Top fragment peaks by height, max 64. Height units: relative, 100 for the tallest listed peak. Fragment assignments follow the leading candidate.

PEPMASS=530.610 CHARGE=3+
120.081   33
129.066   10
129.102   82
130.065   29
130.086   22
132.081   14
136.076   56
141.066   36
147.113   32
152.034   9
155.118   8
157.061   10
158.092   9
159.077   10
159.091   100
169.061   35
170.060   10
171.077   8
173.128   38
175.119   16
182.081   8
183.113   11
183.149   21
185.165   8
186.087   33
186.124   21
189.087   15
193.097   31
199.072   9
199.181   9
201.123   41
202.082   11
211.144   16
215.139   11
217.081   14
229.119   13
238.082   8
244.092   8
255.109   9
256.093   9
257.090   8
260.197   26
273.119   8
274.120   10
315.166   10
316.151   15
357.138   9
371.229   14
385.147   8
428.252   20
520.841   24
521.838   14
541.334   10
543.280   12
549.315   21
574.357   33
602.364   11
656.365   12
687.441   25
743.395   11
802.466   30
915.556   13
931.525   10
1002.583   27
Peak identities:
y1 +K 147.113
y2 +I 260.197
y5 +GKE 574.357
y6 +L 687.441
y7 +D 802.466
y8 +L 915.556
y9 +S 1002.583
b2 +AN 186.087
b3 +S 273.119
y1-H2O 129.102
y1-NH3 130.086
y3-H2O 371.229
b2-NH3 169.061
b3-H2O 255.109
b3-NH3 256.093
a2 158.092
internal-GKE 315.166
internal-SLD 316.151
internal-LGKE 428.252
imm(W) 159.091
Best candidate: ANSEWSLDLGKEIK
How sure: 0.99
Mods: none | Chemical formula: C70H112N18O24 | Calculated monoisotopic mass: 1588.8097 Da | Bonds covered: 9 of 13 | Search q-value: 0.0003

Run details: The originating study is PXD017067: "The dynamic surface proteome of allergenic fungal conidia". Sample details: organism: Alternaria alternata; material: resting conidia. Proteins were cut into peptides with trypsin. Mass spectrometer: Q Exactive.